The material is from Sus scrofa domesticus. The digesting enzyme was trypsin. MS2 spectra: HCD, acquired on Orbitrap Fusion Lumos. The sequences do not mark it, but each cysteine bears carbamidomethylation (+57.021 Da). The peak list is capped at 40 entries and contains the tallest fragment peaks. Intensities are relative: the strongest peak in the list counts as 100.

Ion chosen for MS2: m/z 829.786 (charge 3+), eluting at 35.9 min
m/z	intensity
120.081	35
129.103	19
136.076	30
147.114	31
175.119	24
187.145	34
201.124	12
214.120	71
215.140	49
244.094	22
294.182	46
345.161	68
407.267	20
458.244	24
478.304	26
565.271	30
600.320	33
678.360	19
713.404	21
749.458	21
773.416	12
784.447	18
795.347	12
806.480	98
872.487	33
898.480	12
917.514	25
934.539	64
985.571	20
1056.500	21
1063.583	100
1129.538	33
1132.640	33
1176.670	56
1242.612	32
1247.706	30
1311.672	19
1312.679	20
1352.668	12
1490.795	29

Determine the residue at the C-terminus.
Lysine, K.

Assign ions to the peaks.
120.081: Imm-F, 129.103: y1-H2O, 147.114: y1, 214.120: b2, 244.094: internal DQ, 294.182: y2, 345.161: b3, 407.267: y3, 458.244: b4, 478.304: y4, 600.320: b6, 713.404: b7, 749.458: y7, 784.447: b8, 806.480: y8, 898.480: b9, 917.514: y9-NH3, 934.539: y9, 1063.583: y10, 1176.670: y11, 1247.706: y12, 1311.672: b13, 1312.679: b13 iso1, 1490.795: y14

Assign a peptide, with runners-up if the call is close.
VNMIAALANVDQALEQGSALALFK (near certain)

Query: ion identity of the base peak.
m/z 1063.583 = y10; the last 10 residues (EQGSALALFK), charge 1+.

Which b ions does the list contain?
b2, b3, b4, b6, b7, b8, b9 and b13.

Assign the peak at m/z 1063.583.
Identity of m/z 1063.583: y10 - the last 10 residues (EQGSALALFK), charge 1+.

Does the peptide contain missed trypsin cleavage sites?
No missed cleavages.